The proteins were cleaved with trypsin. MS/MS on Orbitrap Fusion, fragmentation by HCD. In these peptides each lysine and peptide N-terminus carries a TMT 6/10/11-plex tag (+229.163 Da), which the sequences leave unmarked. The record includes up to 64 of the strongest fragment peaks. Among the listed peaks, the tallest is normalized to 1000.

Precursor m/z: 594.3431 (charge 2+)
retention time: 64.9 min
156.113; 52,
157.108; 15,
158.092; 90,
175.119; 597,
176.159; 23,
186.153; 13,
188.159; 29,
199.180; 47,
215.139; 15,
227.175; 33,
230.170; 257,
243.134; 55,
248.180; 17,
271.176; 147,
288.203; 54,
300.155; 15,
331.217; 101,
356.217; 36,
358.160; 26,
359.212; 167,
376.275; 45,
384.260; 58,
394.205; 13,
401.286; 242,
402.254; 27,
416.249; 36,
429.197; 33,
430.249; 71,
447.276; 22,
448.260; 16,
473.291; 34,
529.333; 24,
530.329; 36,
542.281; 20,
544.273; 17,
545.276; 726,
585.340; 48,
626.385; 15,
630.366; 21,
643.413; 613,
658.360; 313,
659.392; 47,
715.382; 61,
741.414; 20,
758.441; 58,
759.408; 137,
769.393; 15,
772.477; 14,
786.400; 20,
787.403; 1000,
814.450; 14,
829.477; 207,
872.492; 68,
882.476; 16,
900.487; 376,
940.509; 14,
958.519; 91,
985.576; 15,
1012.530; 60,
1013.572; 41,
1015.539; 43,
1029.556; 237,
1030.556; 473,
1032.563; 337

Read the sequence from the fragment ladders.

From precursor m/z 594.3431 and charge 2+, the neutral mass comes to 1186.672 Da.

Here is the y series, read from the C-terminus and starting from water plus a proton (19.018):
y1 175.119: +156.101 = R
y2 288.203: +113.084 = L/I
y3 401.286: +113.083 = L/I
y4 530.329: +129.043 = E
y5 643.413: +113.084 = L/I
y6 758.441: +115.028 = D
y7 829.477: +71.036 = A
What is left from the last y ion to MH+: 358.20 = E with the terminal +229.16

The b ladder begins at 1.007 (a proton) and is read from the N-terminus:
b1 359.212: +358.205 = E with the terminal +229.16
b2 430.249: +71.037 = A
b3 545.276: +115.027 = D
b4 658.360: +113.084 = L/I
b5 787.403: +129.043 = E
b6 900.487: +113.084 = L/I
b7 1013.572: +113.085 = L/I
Difference between MH+ less water and the last b ion: 156.10 = R

The matched peptide is EADLELLR, calculated mass 1186.676 Da. The steps do not tell L from I, so the letters chosen there are not shown by the ladders.

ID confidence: near certain, 99%
Peak labels:
mz,ion
157.108,y_1-H2O+
158.092,y_1-NH3+
175.119,y_1+
199.180,int(LL-CO)
215.139,int(LE-CO)
227.175,int(LL)
230.170,tag ion
243.134,int(LE)
271.176,y_2-NH3+
288.203,y_2+
300.155,int(ADL)
331.217,a_1+
356.217,int(LEL)
358.160,int(DLE)
359.212,b_1+
384.260,y_3-NH3+
401.286,y_3+
402.254,a_2+
429.197,int(ADLE)
430.249,b_2+
530.329,y_4+
545.276,b_3+
585.340,precursor-H2O++
626.385,y_5-NH3+
630.366,a_4+
643.413,y_5+
658.360,b_4+
741.414,y_6-NH3+
758.441,y_6+
759.408,a_5+
769.393,b_5-H2O+
787.403,b_5+
829.477,y_7+
872.492,a_6+
882.476,b_6-H2O+
900.487,b_6+
985.576,a_7+
1013.572,b_7+